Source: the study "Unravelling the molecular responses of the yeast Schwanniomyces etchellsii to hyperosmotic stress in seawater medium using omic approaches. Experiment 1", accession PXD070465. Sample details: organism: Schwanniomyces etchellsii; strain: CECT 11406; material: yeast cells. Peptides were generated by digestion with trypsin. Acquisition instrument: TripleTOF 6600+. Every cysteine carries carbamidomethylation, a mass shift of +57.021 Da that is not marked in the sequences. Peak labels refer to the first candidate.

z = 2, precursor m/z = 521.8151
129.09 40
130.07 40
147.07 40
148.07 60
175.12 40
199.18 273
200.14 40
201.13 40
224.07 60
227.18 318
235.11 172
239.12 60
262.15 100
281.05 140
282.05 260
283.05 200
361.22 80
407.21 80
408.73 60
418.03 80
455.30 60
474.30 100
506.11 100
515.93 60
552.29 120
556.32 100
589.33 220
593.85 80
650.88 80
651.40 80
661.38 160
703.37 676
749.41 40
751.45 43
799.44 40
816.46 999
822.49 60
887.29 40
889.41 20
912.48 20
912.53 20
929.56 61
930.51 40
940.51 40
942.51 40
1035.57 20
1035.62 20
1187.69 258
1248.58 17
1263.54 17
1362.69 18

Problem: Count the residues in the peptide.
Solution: Length: 9 residues.

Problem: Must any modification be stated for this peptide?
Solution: No, none to report.

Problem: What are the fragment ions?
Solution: 175.12 -> y1 +R, 262.15 -> y2 +S, 361.22 -> y3 +V, 474.30 -> y4 +I, 589.33 -> y5 +D, 703.37 -> y6 +N, 816.46 -> y7 +L, 408.73 -> y7 2+, 929.56 -> y8 +L, 227.18 -> b2 +LL, 799.44 -> y7-NH3, 552.29 -> b5-NH3, 199.18 -> a2

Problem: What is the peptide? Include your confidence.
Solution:
#1 LLLNDIVSR [99%]